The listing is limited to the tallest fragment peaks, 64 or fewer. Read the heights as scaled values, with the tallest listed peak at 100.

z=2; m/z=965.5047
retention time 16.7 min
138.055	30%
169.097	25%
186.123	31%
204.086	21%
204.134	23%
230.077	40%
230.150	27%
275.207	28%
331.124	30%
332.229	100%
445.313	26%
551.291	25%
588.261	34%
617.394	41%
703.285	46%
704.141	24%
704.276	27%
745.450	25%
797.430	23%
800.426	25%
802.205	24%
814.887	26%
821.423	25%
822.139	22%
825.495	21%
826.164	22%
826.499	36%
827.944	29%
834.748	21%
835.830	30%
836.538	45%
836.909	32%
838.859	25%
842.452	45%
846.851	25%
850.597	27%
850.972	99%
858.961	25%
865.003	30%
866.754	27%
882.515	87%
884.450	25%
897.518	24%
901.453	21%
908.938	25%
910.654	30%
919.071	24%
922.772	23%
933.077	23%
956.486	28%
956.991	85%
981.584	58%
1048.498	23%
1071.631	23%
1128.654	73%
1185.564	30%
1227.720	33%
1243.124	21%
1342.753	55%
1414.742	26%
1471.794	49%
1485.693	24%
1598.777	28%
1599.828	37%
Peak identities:
- y1, 204.134
- y2, 332.229
- y3, 445.313
- y5, 617.394
- y6, 745.450
- y7, 882.515
- y8, 981.584
- y9, 1128.654
- y10, 1227.720
- y11, 1342.753
- y12, 1471.794
- y14^2, 850.972
- b2, 230.077
- b3, 331.124
- b5, 588.261
- b6, 703.285
- b9, 1048.498
- b10, 1185.564
- b13, 1485.693
- b14, 1598.777
- y1-H2O, 186.123
- y14-NH3^2, 842.452
- prec-NH3^2, 956.991
- int. TK, 230.150
Sequences that fit:
- NDTKEDVFVHQTAIKK[+57.0215]: 70%
Neutral mass: 1928.995 Da

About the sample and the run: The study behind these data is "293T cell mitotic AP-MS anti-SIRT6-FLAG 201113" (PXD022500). Taxonomy: Homo sapiens. The sample: strain: HEK293T; material: cells; treatment: paclitaxel (mitotic arrest); time: mitosis; medium: DMEM with 10% fetal bovine serum; extract: anti-FLAG immunoprecipitation, in-gel digest. Proteins were proteolysed with trypsin. The spectra come from Q Exactive HF, and fragmentation was by HCD.